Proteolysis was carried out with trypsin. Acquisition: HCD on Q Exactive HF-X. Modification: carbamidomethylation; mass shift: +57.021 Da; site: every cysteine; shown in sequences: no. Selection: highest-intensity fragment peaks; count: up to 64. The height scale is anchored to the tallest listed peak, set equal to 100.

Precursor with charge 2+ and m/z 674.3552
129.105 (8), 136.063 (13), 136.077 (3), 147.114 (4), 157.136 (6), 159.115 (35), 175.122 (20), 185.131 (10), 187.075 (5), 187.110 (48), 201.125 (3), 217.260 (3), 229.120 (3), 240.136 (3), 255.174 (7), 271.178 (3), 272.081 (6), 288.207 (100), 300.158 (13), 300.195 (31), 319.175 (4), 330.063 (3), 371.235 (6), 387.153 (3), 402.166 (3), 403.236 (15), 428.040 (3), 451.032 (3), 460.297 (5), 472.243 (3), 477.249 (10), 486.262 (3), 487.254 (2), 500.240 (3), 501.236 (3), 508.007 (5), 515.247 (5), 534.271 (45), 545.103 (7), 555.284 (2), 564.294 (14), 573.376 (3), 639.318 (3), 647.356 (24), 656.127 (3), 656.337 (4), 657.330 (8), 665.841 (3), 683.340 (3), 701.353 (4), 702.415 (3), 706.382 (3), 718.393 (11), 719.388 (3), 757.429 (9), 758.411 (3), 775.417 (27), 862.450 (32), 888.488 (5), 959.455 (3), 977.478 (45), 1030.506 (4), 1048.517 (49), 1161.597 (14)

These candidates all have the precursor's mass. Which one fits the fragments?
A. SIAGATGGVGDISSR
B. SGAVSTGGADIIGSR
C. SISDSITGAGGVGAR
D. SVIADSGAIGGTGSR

Choose D, SVIADSGAIGGTGSR.

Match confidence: 99%
Ion assignments:
internal-IA-CO: 157.136
a2+: 159.115
y1+: 175.122
internal-IA: 185.131
internal-AD: 187.075
b2+: 187.110
internal-IAD: 300.158
b3+: 300.195
y3+: 319.175
b4+: 371.235
y5+: 477.249
b5+: 486.262
y6+: 534.271
b6-H2O+: 555.284
y7+: 647.356
precursor-NH3++: 665.841
b8-H2O+: 683.340
b8+: 701.353
y8+: 718.393
y9+: 775.417
y10+: 862.450
y11+: 977.478
y12-H2O+: 1030.506
y12+: 1048.517
y13+: 1161.597